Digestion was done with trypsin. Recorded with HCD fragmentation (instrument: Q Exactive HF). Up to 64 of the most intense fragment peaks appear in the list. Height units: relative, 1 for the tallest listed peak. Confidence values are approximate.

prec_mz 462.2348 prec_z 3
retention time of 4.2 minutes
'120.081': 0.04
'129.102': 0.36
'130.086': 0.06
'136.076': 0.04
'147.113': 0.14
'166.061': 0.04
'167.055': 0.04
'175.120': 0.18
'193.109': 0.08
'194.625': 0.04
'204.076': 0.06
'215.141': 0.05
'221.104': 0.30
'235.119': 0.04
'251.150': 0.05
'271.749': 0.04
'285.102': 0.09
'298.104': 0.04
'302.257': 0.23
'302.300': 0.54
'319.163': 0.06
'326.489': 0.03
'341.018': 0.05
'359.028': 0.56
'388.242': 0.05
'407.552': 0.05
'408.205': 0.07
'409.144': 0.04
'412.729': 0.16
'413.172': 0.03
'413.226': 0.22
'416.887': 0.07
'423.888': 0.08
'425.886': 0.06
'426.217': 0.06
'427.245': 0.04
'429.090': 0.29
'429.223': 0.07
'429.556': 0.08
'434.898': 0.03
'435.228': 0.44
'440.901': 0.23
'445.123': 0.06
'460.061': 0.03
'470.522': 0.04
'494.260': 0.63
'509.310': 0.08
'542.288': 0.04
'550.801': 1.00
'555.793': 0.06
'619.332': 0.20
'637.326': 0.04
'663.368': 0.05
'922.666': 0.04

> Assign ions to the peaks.
y1 +R (175.120) | y3 +GR (388.242) | y3^2 (194.625) | y7^2 (412.729) | y8^2 +Y (494.260) | y9^2 +L (550.801) | y10^2 +H (619.332) | y10^3 (413.226) | b2 +M(+15.99)H (285.102) | y5-NH3^2 (319.163) | y9-NH3^2 (542.288) | b2-CH4SO (221.104) | precursor-CH4SO^3 (440.901) | immonium Y (136.076)

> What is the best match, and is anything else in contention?
M(+15.99)HLYGLHEGRR (prob. 99%)